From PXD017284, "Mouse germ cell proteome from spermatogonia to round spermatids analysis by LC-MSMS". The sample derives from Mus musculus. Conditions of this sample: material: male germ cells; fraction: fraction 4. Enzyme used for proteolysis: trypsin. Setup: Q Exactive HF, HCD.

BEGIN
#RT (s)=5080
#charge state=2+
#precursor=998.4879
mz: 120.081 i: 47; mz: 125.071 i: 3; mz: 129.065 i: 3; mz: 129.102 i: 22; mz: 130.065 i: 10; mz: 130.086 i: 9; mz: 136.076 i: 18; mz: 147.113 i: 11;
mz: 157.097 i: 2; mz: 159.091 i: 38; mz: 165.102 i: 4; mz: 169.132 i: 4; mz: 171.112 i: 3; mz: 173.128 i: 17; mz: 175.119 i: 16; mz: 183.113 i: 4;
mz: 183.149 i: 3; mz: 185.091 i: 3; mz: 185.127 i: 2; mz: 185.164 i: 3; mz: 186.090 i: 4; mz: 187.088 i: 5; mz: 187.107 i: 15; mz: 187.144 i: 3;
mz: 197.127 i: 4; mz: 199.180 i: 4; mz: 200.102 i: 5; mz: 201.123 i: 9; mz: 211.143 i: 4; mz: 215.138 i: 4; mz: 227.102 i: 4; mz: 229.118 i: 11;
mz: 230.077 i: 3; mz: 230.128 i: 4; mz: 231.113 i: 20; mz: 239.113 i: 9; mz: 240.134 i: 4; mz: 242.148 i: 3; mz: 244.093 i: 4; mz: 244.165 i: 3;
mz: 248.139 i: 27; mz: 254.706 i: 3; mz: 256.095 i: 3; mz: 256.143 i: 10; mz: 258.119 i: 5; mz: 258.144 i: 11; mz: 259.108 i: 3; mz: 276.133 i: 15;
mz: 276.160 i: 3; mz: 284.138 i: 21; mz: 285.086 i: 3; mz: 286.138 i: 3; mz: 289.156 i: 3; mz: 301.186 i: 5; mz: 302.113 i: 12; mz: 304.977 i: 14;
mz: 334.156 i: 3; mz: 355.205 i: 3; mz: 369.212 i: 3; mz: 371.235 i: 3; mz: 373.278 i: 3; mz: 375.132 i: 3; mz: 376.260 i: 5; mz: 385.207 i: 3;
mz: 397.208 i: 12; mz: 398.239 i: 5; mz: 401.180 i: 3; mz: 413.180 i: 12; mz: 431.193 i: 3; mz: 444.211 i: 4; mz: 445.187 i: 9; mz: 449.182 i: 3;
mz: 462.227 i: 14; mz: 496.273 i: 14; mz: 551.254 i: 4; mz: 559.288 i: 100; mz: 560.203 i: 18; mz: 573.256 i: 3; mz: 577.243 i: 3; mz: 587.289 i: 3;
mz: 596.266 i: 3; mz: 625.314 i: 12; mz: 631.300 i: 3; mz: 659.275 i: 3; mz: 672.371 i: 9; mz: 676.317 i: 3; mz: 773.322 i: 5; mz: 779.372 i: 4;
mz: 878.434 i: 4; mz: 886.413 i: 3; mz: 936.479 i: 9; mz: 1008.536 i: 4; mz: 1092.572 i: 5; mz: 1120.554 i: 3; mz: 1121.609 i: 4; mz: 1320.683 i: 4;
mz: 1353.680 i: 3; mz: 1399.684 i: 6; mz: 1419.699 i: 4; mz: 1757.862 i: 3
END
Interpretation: QFWDVDLGVTYIPWEK (very strong, 99%)
Modified residues: none; Elemental formula: C97H134N20O26; Precursor mass error: -8.3 ppm; Cleavages seen: 10 of 15; From protein: SR-related and CTD-associated factor 8 (Scaf8, Q6DID3); Protein positions: 560-575; Taxon: Mus musculus
Annotated peaks: 120.081 F immonium; 129.102 y1-H2O; 130.086 y1-NH3; 136.076 Y immonium; 147.113 y1; 157.097 int. GV; 159.091 W immonium; 171.112 int. LG; 173.128 int. VT-CO; 183.113 int. VT-H2O; 183.149 int. IP-CO; 201.123 int. VT; 211.143 int. IP; 229.118 int. DL; 248.139 a2; 256.143 int. PW-CO; 258.119 b2-H2O; 258.144 y2-H2O; 259.108 b2-NH3; 276.133 b2; 276.160 y2; 284.138 int. PW; 286.138 int. DLG; 302.113 int. WD; 334.156 int. FW; 385.207 int. VDLG; 401.180 int. WDV; 413.180 int. PWE; 444.211 b3-H2O; 445.187 b3-NH3; 449.182 int. FWD; 462.227 y3; 559.288 y4; 560.203 b4-NH3; 577.243 b4; 659.275 b5-NH3; 672.371 y5; 676.317 b5; 773.322 b6-H2O; 886.413 b7-H2O; 936.479 y7; 1092.572 y9; 1320.683 y11; 1419.699 b12-H2O